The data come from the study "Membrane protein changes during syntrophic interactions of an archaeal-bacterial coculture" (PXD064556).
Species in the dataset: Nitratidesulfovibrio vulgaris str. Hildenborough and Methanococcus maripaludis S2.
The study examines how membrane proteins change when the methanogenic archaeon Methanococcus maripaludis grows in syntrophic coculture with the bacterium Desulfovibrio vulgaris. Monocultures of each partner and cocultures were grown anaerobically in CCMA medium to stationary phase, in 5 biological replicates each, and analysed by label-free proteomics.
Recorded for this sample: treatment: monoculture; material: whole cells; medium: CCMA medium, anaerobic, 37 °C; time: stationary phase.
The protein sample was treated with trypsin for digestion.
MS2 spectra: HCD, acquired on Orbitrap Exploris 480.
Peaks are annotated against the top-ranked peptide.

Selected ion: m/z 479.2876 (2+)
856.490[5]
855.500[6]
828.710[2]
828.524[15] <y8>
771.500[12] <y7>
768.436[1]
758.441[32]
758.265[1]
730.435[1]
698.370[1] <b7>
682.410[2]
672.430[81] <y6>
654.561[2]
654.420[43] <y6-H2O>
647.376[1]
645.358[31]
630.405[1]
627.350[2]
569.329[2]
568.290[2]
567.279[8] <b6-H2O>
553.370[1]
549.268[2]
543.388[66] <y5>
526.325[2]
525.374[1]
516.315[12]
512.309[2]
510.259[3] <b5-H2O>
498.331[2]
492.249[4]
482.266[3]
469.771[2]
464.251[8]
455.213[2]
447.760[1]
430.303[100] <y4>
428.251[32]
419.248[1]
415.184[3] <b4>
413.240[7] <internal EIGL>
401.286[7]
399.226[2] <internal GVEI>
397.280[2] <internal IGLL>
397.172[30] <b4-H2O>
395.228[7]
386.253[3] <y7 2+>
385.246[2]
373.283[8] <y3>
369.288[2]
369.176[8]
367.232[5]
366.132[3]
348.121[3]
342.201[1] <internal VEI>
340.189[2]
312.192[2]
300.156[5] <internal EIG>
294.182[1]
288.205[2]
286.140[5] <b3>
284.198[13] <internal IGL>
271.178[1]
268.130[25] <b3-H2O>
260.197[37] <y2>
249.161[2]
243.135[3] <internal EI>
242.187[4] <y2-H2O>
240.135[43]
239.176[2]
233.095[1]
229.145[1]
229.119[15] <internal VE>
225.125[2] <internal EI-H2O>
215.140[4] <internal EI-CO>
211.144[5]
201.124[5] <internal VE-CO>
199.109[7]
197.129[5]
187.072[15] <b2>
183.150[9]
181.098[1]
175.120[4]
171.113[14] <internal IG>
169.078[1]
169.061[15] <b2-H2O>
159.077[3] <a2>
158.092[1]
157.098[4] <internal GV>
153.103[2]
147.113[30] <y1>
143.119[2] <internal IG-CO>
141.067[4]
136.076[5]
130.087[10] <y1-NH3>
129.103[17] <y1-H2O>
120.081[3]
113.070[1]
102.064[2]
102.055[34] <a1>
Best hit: EGVEIGLLK 0.99
Modified residues: none
Intensity explained: 68%
Bond coverage: 8 of 8
Protein match: Pyruvate synthase subunit PorA (porA, Q6LX47)
Stretches of unproven order: none
Likely interfering peptide: TPLEDIIR/2 at m/z 478.78, with y1 175.120, b2 199.109, y2 288.205, b3 312.192, y3 401.286, y4 516.315, y5 645.358, y6 758.441, y7 855.500